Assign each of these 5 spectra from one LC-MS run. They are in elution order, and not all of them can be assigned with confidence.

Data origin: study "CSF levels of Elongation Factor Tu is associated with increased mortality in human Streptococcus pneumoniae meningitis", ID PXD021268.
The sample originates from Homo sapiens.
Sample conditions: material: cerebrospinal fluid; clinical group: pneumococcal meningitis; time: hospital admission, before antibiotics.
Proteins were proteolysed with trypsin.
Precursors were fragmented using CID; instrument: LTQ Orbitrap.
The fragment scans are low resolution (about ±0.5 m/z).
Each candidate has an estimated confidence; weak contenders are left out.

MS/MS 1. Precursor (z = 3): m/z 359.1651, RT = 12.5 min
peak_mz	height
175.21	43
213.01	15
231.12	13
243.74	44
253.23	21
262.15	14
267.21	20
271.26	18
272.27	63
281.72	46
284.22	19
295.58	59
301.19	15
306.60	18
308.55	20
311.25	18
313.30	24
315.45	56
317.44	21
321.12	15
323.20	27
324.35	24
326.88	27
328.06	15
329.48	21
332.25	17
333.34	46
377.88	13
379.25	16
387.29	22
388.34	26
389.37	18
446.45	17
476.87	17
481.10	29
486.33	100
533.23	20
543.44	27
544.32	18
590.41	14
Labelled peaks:
y4	486.33
y4^2+	243.74
y6^2+ +C[Carbamidomethyl]E	388.34
b2 +DK[Carbamidomethyl]	301.19
b3^2+ +C[Carbamidomethyl]	231.12
b4^2+ +E	295.58
Match: DK[Carbamidomethyl]C[Carbamidomethyl]EPLEK
Est. probability: 25%
Other candidates: [Carbamidomethyl]-DKC[Carbamidomethyl]EPLEK, 15%; D[Carbamidomethyl]KC[Carbamidomethyl]EPLEK, 15%; DKC[Carbamidomethyl]EPLE[Carbamidomethyl]K, 10%; other, 35%
Observed mass: 1074.473 Da

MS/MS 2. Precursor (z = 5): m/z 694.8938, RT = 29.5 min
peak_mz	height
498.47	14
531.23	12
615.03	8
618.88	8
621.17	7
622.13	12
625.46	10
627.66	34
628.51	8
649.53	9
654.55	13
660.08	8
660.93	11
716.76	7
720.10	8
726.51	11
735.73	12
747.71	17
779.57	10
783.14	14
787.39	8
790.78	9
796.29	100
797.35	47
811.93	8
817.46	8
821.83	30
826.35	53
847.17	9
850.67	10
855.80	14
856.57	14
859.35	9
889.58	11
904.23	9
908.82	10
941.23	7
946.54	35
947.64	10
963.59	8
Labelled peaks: none
Match: no reliable match
Observed mass: 3469.433 Da

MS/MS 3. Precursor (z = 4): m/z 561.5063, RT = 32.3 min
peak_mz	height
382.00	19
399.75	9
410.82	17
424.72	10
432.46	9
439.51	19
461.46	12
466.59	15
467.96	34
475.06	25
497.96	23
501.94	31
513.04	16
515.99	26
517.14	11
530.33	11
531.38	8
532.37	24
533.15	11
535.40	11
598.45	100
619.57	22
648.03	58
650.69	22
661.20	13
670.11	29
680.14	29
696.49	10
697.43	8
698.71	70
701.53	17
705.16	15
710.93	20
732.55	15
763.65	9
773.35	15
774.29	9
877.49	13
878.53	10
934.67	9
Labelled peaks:
y4	532.37
y6^2+ +TE	382.00
y7 +D	877.49
y7^2+	439.51
y8 +G	934.67
y8^2+	467.96
y10^2+ +NF	598.45
y11^2+ +V	648.03
y12^2+ +T	698.71
y18^3+	710.93
b6	701.53
b7^2+ +F	424.72
b9-H2O^2+	515.99
b13-H2O^2+	732.55
Match: LYHSEAFTVNFGDTEE[Carbamidomethyl]AKK
Est. probability: 35%
Other candidates: LYHSEAFTVNFGDTEEAK[Carbamidomethyl]K, 20%; LYHSEAFTVNFGDTE[Carbamidomethyl]EAKK, 5%; LYHSEAFTVNFGD[Carbamidomethyl]TEEAKK, 5%; other, 35%
Observed mass: 2241.996 Da

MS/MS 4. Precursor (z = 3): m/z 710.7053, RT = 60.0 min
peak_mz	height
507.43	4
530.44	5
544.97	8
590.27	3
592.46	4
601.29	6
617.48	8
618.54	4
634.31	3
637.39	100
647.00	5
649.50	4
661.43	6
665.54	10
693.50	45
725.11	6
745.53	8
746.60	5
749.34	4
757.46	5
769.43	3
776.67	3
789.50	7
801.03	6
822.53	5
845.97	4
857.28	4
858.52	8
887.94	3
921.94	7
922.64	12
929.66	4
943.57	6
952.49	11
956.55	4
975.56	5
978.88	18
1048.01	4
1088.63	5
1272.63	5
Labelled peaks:
y4	530.44
y5 +S	617.48
y6 +Q	745.53
y7 +L	858.52
y8 +A	929.66
y17^2+	952.49
b5	590.27
b6 +A	661.43
b7 +Q	789.50
b9 +EG	975.56
b10 +L	1088.63
b10^2+	544.97
b12 +LA	1272.63
b13^2+ +L	693.50
b14^2+ +Q	757.46
b15^2+ +S	801.03
b18^2+ +ELL	978.88
b11-H2O^2+	592.46
y5 isotope	618.54
y6 isotope	746.60
Match: [Carbamidomethyl]-GLQYAAQEGLLALQSELLR
Est. probability: 70%
Other candidates: other, 30%
Observed mass: 2129.094 Da

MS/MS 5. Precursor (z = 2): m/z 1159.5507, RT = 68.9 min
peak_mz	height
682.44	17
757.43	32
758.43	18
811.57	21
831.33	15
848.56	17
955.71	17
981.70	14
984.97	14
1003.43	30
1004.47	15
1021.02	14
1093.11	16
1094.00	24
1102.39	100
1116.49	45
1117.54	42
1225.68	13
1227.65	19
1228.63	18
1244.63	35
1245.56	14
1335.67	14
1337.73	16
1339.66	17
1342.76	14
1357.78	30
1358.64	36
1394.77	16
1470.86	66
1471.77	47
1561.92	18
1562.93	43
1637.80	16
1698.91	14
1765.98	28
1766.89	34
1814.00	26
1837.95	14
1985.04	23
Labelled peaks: none
Match: no confident match
Observed mass: 2317.087 Da